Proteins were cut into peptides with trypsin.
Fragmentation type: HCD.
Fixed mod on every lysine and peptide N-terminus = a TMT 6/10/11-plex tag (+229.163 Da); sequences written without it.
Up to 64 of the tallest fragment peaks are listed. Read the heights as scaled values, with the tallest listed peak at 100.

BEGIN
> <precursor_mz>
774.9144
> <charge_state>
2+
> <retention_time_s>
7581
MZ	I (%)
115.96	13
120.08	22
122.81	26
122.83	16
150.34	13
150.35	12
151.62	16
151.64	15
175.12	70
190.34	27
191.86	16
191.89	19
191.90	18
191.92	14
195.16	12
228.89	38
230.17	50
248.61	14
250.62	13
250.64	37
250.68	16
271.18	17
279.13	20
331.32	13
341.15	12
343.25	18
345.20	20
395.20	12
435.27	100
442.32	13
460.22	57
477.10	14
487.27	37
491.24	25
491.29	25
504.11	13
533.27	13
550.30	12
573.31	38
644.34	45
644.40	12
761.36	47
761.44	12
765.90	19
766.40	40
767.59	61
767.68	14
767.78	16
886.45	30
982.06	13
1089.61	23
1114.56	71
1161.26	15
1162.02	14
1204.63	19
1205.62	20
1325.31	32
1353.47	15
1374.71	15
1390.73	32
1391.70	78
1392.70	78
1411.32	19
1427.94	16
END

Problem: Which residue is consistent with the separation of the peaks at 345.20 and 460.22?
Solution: Observed 115.02, residue mass 115.03, matched to aspartate (D).

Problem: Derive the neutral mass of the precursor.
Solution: The m/z less the proton mass (1.00728), all multiplied by 2, is 1547.814 Da.

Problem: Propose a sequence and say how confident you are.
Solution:
* DDLANQIDFLR	0.99

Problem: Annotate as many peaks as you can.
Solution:
m/z 120.08: imm(F)
m/z 175.12: y1
m/z 230.17: tag ion
m/z 271.18: y2-NH3
m/z 345.20: b1
m/z 435.27: y3
m/z 460.22: b2
m/z 533.27: y4-NH3
m/z 550.30: y4
m/z 573.31: b3
m/z 644.34: b4
m/z 765.90: p-H2O 2+
m/z 766.40: p-NH3 2+
m/z 886.45: b6
m/z 1089.61: y9
m/z 1114.56: b8
m/z 1204.63: y10
m/z 1374.71: b10

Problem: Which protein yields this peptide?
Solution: IS607 family transposase (E6L36_12610, A0A508Z3J9), residues 72 to 82.

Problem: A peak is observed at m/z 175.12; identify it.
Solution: m/z 175.12, ion y1, the last residue (R), charge 1+.

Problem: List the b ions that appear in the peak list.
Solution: b1, b2, b3, b4, b6, b8 and b10.